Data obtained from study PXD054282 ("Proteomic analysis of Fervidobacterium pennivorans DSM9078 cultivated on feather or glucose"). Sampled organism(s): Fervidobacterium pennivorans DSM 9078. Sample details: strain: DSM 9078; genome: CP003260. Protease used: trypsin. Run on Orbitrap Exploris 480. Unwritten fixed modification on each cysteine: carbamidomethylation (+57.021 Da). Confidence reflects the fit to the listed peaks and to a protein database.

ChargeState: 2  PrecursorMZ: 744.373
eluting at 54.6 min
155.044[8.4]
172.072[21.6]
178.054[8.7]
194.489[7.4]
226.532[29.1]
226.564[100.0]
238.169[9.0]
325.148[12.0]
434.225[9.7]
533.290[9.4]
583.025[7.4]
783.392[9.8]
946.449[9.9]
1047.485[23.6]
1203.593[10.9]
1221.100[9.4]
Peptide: GNLGVTYSYVTEGK, probability 99%
Modifications: none | Monoisotopic mass: 1486.7304 Da | Bonds covered: 7 of 13 | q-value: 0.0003 | Source protein: DUF3352 domain-containing protein (Ferpe_0978, H9UC45) | Protein positions: 160-173 | Precursor neutral mass: 1486.731 Da | Stretches of unproven order: G1-N2, G4-V5, S8-Y9, T11-K14
Identified fragments:
155.044  b2-NH3
172.072  b2
325.148  b4-NH3
434.225  y4
533.290  y5
783.392  y7
946.449  y8
1047.485  y9
1203.593  y11